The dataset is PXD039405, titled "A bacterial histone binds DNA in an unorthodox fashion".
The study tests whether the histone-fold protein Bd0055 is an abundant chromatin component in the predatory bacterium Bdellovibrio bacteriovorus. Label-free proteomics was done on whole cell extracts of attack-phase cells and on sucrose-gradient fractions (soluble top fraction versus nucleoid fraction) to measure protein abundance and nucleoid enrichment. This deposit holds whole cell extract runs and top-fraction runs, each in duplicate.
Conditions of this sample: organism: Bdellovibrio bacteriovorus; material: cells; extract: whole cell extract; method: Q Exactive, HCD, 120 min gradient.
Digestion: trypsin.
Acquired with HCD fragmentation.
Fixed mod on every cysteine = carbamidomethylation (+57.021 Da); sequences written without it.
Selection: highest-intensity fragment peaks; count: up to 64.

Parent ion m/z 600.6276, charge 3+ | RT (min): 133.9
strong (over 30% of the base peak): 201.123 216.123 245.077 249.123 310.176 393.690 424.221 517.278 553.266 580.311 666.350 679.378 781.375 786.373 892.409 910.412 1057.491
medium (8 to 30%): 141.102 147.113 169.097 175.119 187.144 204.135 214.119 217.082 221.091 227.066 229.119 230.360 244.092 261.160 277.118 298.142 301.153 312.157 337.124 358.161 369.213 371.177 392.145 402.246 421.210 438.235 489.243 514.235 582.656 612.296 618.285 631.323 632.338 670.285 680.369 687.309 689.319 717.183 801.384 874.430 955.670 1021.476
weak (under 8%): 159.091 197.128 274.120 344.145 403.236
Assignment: VNSLDTLFEDIDQYK
Probability: 99%
Calculated mass: 1798.8625 Da
Error: -0.9 ppm
Bond coverage: 10 of 14
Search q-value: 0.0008
Organism: Bdellovibrio bacteriovorus
Observed mass: 1798.861 Da
Stretches of unproven order: V1-N2, L4-L7
Peak annotations:
- y1, 147.11
- y2, 310.18
- y3, 438.24
- y4, 553.27
- y5, 666.35
- y6, 781.38
- y7, 910.41
- y8, 1057.49
- b2, 214.12
- b3, 301.15
- y3-NH3, 421.21
- y7-H2O, 892.41
- b6-H2O, 612.30
- int DID, 344.15
- int EDI, 358.16
- int FED, 392.15